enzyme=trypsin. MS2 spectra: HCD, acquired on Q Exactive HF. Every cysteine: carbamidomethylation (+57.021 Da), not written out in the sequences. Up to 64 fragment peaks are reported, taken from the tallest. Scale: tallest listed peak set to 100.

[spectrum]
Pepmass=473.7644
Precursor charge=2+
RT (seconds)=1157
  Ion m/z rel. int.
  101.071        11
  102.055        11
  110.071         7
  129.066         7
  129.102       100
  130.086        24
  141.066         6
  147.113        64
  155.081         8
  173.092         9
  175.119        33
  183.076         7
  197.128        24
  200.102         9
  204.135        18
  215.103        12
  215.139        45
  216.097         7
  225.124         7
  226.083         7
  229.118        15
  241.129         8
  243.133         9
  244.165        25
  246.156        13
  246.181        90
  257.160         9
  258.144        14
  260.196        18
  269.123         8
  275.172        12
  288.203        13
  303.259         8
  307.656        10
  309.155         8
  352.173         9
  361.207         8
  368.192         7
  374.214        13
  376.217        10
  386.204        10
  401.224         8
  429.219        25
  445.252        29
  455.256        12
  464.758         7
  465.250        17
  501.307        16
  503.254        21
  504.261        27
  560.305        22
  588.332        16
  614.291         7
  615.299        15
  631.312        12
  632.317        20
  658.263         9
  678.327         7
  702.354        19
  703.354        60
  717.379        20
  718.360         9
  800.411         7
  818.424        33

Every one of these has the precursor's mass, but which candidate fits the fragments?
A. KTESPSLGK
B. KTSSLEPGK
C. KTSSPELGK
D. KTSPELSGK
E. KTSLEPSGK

Result: A, KTESPSLGK. Matches (b and y ions) = 7 for A, 5 for B, 5 for C, 5 for D and 5 for E.

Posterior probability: 0.99
Ion assignments: 147.113 [y1], 204.135 [y2], 501.307 [y5], 588.332 [y6], 717.379 [y7], 818.424 [y8], 800.411 [b8], 129.102 [y1-H2O], 130.086 [y1-NH3], 215.103 [b4-NH3²⁺], 464.758 [p-H2O²⁺], 465.250 [p-NH3²⁺], 258.144 [int. SLG], 102.055 [imm. E]